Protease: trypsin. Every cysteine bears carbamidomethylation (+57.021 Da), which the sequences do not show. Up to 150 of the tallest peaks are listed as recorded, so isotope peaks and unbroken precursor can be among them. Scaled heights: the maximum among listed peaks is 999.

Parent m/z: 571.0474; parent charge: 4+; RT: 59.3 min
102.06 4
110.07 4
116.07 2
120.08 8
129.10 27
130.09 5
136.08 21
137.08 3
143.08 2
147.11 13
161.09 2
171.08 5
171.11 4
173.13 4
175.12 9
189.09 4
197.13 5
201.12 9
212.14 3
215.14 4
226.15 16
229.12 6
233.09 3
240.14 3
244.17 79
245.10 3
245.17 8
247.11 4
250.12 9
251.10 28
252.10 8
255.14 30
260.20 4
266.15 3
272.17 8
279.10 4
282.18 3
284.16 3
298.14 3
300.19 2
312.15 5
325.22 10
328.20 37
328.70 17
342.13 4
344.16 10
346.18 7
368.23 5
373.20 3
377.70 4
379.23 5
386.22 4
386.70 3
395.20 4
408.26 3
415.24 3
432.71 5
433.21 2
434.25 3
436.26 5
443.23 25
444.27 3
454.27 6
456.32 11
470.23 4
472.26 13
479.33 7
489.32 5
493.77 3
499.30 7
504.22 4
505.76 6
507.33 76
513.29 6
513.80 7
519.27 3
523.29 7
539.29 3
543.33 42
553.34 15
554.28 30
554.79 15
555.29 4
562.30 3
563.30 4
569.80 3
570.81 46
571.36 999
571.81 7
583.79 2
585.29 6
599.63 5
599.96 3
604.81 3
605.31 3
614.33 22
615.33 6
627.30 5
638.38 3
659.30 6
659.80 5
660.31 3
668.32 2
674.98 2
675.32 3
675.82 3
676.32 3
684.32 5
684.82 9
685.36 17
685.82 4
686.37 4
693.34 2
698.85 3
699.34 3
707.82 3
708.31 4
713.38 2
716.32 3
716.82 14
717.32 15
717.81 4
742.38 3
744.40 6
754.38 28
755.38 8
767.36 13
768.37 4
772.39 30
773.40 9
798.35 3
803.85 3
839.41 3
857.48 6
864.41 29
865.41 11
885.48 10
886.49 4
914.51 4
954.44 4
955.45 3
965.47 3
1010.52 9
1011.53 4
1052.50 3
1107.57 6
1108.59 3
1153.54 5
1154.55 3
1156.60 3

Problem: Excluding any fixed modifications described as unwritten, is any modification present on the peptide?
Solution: None to report.

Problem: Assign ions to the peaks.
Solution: 147.11 (y1) | 244.17 (y2) | 585.29 (y5) | 713.38 (y6) | 1010.52 (y9) | 505.76 (y9(2+)) | 1107.57 (y10) | 554.28 (y10(2+)) | 604.81 (y11(2+)) | 698.85 (y13(2+)) | 386.22 (b3) | 499.30 (b4) | 614.33 (b5) | 685.36 (b6) | 772.39 (b7) | 386.70 (b7(2+)) | 885.48 (b8) | 493.77 (b9(2+)) | 129.10 (y1-H2O) | 130.09 (y1-NH3) | 226.15 (y2-H2O) | 470.23 (y4-H2O) | 754.38 (b7-H2O) | 377.70 (b7-H2O(2+)) | 1156.60 (b11-H2O) | 744.40 (a7) | 857.48 (a8) | 266.15 (internal-PPA) | 298.14 (internal-PAE) | 342.13 (internal-PED) | 395.20 (internal-PPAE) | 523.29 (internal-PPAEK) | 102.06 (immonium E) | 245.17 (y2 isotope) | 554.79 (y10(2+) isotope) | 555.29 (y10(2+) 2nd isotope) | 605.31 (y11(2+) isotope) | 615.33 (b5 isotope) | 755.38 (b7-H2O isotope) | 773.40 (b7 isotope) | 886.49 (b8 isotope) | 1011.53 (y9 isotope) | 1108.59 (y10 isotope)

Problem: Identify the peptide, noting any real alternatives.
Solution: RQTLDASLTSTPPAEKPEDPK
Confidence: 99%

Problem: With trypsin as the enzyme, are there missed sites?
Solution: 1; cleavage was missed after R1.

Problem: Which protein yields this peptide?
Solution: Mitochondrial potassium channel ATP-binding subunit (Abcb8, Q9CXJ4), residues 691 to 711.

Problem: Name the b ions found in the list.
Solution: b3, b4, b5, b6, b7, b8 and b9.

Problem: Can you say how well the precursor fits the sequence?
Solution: From the calculated m/z, 571.0472, an error of +0.3 ppm follows.